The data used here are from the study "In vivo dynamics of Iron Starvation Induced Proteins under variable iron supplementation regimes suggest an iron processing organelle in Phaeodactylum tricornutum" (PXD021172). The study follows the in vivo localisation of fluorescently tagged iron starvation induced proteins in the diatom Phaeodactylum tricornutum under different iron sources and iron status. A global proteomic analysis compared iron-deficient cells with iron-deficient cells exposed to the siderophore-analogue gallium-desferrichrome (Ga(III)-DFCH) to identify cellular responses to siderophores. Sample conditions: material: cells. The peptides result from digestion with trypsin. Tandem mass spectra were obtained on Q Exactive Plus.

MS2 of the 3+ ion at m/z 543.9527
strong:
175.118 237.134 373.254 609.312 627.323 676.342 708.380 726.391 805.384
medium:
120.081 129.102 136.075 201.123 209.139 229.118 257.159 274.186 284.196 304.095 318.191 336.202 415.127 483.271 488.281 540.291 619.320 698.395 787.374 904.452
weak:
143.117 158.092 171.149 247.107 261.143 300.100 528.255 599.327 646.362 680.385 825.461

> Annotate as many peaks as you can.
175.118 y1 +R, 274.186 y2 +V, 373.254 y3 +V, 488.281 y4 +D, 619.320 y5 +M, 676.342 y6 +G, 805.384 y7 +E, 904.452 y8 +V, 237.134 b2 +HV, 336.202 b3 +V, 483.271 b4 +F, 540.291 b5 +G, 627.323 b6 +S, 726.391 b7 +V, 825.461 b8 +V, 158.092 y1-17, 257.159 y2-17, 787.374 y7-18, 318.191 b3-18, 609.312 b6-18, 708.380 b7-18, 209.139 a2, 599.327 a6, 698.395 a7, 201.123 VE-28 internal, 229.118 VE internal, 304.095 GMD internal, 120.081 immonium F

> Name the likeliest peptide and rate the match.
HVVFGSVVEGMDVVR (confidence 99%)

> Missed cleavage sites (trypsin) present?
There are none.

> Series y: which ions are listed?
y1, y2, y3, y4, y5, y6, y7 and y8.

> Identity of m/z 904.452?
m/z 904.452 represents y8, namely the last 8 residues (VEGMDVVR), charge 1+.

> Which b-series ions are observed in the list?
b2, b3, b4, b5, b6, b7 and b8.